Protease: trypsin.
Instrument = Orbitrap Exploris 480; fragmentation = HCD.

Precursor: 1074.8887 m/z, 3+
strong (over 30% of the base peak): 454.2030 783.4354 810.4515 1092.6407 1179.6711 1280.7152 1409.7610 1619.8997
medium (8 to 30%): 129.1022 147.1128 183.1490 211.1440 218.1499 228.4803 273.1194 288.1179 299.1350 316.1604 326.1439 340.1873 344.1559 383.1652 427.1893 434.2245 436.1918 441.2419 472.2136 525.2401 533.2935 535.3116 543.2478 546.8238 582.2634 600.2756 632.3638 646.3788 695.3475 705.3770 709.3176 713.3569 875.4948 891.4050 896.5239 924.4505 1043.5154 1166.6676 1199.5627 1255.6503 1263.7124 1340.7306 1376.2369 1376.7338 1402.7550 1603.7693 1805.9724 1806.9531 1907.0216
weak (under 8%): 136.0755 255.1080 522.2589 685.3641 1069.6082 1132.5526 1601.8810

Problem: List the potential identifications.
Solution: AGSGAGAAGLGTATSSVTGEPIETSPVIHLVTDAK
Reliability: confident, 99%

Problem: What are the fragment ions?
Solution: 129.1022 (y1-H2O), 147.1128 (y1), 183.1490 (internal-PI-CO), 211.1440 (internal-PI), 218.1499 (y2), 255.1080 (b4-H2O), 273.1194 (b4), 288.1179 (internal-TGE), 316.1604 (a5), 326.1439 (b5-H2O), 340.1873 (internal-EPI), 344.1559 (b5), 383.1652 (b6-H2O), 434.2245 (y4), 454.2030 (b7-H2O), 472.2136 (b7), 525.2401 (b8-H2O), 533.2935 (y5), 543.2478 (b8), 546.8238 (y10^2), 582.2634 (b9-H2O), 600.2756 (b9), 646.3788 (y6), 685.3641 (a10), 695.3475 (b10-H2O), 705.3770 (y13^2), 713.3569 (b10), 783.4354 (y7), 810.4515 (y15^2), 896.5239 (y8), 924.4505 (b13-H2O), 1043.5154 (b14), 1092.6407 (y10), 1179.6711 (y11), 1199.5627 (b16-H2O), 1255.6503 (y25^2), 1280.7152 (y12), 1376.2369 (y28^2), 1376.7338 (y28^2 isotope), 1402.7550 (y29-H2O^2), 1409.7610 (y13), 1601.8810 (y15-H2O), 1603.7693 (b20), 1619.8997 (y15), 1805.9724 (y17), 1907.0216 (y18)

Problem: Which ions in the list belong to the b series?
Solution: b4, b5, b7, b8, b9, b10, b14 and b20.